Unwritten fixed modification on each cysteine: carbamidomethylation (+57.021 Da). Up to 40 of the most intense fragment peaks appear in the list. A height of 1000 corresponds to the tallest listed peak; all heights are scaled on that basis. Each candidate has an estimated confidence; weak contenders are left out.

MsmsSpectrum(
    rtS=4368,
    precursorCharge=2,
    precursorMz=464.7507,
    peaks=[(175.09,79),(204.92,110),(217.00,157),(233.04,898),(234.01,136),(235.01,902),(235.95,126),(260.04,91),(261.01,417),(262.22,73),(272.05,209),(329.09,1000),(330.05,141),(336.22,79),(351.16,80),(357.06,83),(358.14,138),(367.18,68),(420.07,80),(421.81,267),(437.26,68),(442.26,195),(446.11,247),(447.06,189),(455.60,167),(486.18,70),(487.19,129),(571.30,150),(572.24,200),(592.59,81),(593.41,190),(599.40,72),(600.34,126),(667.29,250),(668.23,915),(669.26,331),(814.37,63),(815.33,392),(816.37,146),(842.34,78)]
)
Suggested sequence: LFN(-17.03)ELGPR
Match probability: 90%
Modified residues: ammonia loss on N3 | Precursor error: +5.8 ppm | Intensity explained: 60% | Backbone bonds with an ion: 7 of 7 | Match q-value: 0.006 | Taxon: Escherichia coli
Annotated peaks:
175.09	y_1
272.05	y_2
329.09	y_3
442.26	y_4
571.30	y_5
668.23	y_6
815.33	y_7
261.01	b_2
358.14	b_3
487.19	b_4
600.34	b_5
233.04	a_2
572.24	a_5
455.60	prec-H2O++
669.26	y_6 isotope
816.37	y_7 isotope

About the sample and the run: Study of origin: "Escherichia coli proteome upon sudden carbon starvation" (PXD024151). Species sampled: Escherichia coli. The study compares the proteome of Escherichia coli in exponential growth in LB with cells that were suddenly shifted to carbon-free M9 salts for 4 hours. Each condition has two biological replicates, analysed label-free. Experimental condition: material: cells. Cleaved with trypsin. Spectra were recorded on LTQ Orbitrap Elite using CID fragmentation. The fragment scans are low resolution (about ±0.5 m/z).